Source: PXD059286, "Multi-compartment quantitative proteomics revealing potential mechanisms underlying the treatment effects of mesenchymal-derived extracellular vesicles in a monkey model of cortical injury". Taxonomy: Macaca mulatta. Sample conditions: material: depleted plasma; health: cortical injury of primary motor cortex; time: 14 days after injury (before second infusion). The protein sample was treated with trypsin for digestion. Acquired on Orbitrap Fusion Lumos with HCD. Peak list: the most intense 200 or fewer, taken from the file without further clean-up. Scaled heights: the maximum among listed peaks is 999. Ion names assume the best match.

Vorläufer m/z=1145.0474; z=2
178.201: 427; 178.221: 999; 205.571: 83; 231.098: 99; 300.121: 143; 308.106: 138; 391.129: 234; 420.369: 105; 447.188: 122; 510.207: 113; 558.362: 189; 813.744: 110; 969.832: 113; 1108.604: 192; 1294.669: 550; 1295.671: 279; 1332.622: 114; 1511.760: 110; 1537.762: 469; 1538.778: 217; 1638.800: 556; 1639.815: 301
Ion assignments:
231.10  b2
308.11  int C[+57.0215]F
391.13  b3
558.36  y6
1108.60  y11
1294.67  y13
1295.67  y13 isotope
1537.76  y15
1538.78  y15 isotope
1638.80  y16
1639.82  y16 isotope
Candidate: TEC[+57.0215]FITGWGETQGTYGAGLLK
Confidence: 90%
Calculated monoisotopic mass: 2288.0783 Da
Mass error: +0.8 ppm
Backbone bonds with an ion: 7 of 20
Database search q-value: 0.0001
From protein: Plasminogen (PLG, P12545)
Location: 697-717
Species: Macaca mulatta
Observed mass: 2288.080 Da
Stretches of unproven order: T1-E2, F4-I5, G7-W8, G9-E10, T11-Y15, G16-K21